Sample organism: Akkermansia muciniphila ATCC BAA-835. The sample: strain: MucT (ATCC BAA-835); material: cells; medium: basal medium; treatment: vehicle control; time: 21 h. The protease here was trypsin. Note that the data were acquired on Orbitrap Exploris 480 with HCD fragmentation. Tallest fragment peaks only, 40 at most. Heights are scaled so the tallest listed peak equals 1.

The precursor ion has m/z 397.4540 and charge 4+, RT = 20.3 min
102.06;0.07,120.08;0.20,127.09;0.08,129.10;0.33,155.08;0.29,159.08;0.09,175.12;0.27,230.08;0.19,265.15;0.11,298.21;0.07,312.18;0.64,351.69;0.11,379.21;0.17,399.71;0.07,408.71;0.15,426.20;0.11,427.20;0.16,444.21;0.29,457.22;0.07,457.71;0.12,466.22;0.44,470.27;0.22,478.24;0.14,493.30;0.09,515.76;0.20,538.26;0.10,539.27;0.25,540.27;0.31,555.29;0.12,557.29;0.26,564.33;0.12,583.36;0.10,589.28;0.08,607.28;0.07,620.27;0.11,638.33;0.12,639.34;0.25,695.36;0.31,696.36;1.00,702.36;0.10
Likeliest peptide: DAKEIVDNFKDHR (99%)
PTMs: none | Elemental formula: C68H107N21O23 | Precursor error: +1.3 ppm | Matched intensity: 51% | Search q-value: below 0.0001 | Residues whose order the peaks leave open: D1-E4, F9-K10
Matched peaks: y1 = 175.12, y2 = 312.18, y3 = 427.20, y5 = 702.36, y5²⁺ = 351.69, y6²⁺ = 408.71, y7²⁺ = 466.22, y8²⁺ = 515.76, b4 = 444.21, b5 = 557.29, y6-H2O²⁺ = 399.71, y7-H2O²⁺ = 457.22, y7-NH3²⁺ = 457.71, b4-H2O = 426.20, b5-NH3 = 540.27, b6-NH3 = 639.34, a2 = 159.08, internal DN = 230.08, immonium E = 102.06, immonium F = 120.08